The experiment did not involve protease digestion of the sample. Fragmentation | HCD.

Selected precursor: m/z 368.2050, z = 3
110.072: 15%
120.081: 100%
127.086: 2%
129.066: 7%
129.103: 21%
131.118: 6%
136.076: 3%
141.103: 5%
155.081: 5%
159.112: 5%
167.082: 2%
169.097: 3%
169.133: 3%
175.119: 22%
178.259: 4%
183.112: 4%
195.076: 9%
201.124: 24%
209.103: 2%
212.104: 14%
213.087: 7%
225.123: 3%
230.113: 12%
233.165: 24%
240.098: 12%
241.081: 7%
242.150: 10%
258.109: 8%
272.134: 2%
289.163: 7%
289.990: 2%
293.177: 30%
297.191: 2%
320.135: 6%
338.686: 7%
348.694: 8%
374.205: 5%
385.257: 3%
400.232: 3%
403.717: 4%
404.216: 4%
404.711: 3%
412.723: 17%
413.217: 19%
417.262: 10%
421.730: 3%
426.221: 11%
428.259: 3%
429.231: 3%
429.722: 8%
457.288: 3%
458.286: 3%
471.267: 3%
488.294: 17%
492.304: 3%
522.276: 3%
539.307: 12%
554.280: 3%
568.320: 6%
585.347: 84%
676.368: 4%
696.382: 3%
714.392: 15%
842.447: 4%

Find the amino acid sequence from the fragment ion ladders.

Precursor m/z = 368.2050, charge = 3+, neutral mass = 1101.593 Da.

y series, reading in from the C-terminus, initial value water plus a proton (19.018):
y1 175.119: +156.101 = R
y2 289.163: +114.044 = N
y3 417.262: +128.099 = K
y4 488.294: +71.032 = A
y5 585.347: +97.053 = P
y6 714.392: +129.045 = E
y7 842.447: +128.055 = Q
Subtracting the last y ion from MH+: 260.15 = maybe F + L/I; order not shown

So far the sequence reads [gap 260.15]QEPAKNR, with masses in place of the unread parts.

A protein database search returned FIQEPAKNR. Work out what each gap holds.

FI accounts for the 260.15 gap (calc. 260.152).
The whole peptide comes to 1101.593 Da, against 1101.593 measured.

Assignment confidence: confident
Peak assignments:
175.119 → y1+
289.163 → y2+
417.262 → y3+
488.294 → y4+
585.347 → y5+
293.177 → y5++
714.392 → y6+
842.447 → y7+
421.730 → y7++
272.134 → y2-NH3+
400.232 → y3-NH3+
471.267 → y4-NH3+
568.320 → y5-NH3+
696.382 → y6-H2O+
348.694 → y6-H2O++
412.723 → y7-H2O++
413.217 → y7-NH3++
233.165 → a2+
141.103 → int(PA-CO)
169.097 → int(PA)
230.113 → int(QE-CO)
240.098 → int(QE-H2O)
242.150 → int(IQ)
258.109 → int(QE)
297.191 → int(PAK)
120.081 → immonium F